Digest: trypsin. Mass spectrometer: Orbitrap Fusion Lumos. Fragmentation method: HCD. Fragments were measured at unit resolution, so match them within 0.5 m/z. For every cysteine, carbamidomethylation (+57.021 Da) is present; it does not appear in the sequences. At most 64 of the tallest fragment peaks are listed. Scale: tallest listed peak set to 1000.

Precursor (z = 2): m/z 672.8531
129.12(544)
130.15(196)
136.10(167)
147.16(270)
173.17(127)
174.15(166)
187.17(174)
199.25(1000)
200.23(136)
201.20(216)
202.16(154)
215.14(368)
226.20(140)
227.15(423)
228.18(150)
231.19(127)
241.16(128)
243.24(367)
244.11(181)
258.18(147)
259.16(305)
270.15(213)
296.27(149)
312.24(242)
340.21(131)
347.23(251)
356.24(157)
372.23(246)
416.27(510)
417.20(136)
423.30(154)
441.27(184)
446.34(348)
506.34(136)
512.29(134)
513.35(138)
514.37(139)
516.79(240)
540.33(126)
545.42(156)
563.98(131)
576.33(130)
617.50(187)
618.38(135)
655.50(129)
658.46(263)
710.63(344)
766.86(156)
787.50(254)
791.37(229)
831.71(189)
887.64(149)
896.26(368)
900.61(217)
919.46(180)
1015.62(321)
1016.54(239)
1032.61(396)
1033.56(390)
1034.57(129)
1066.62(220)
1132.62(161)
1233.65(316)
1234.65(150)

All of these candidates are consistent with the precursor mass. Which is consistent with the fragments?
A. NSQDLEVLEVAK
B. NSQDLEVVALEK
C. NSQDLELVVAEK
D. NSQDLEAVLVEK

Candidate C, NSQDLELVVAEK. Count the b and y ions that match: 7 for A, 6 for B, 9 for C and 6 for D.

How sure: 99%
Assigned peaks: 129.12 y1-H2O; 147.16 y1; 174.15 a2; 202.16 b2; 258.18 y2-H2O; 259.16 y2-NH3; 312.24 b3-H2O; 347.23 y3; 446.34 y4; 540.33 b5-H2O; 545.42 y5; 658.46 y6; 787.50 y7; 900.61 y8; 1015.62 y9; 1016.54 y9+i